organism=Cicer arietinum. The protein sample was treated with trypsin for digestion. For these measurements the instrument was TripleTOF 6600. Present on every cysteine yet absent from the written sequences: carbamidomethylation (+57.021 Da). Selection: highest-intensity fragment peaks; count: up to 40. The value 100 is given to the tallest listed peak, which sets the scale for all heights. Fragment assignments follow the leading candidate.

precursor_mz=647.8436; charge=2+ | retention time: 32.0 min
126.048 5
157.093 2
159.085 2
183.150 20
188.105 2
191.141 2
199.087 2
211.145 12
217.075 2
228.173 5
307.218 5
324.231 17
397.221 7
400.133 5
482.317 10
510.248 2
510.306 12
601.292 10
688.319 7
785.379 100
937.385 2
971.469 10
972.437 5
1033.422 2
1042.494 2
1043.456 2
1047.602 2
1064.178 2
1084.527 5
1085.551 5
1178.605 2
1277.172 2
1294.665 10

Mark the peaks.
y7 = 785.38 | a2 = 183.15 | b3 = 324.23 | b2 = 211.15 | b4 = 510.31 | y5 = 601.29 | y8 = 971.47 | PLW internal = 397.22 | y6 = 688.32 | y9 = 1084.53

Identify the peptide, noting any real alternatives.
- LPLWPSPEEAR (prob. 0.99)

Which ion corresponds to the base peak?
The signal at m/z 785.379 corresponds to y7, namely the last 7 residues (PSPEEAR), charge 1+.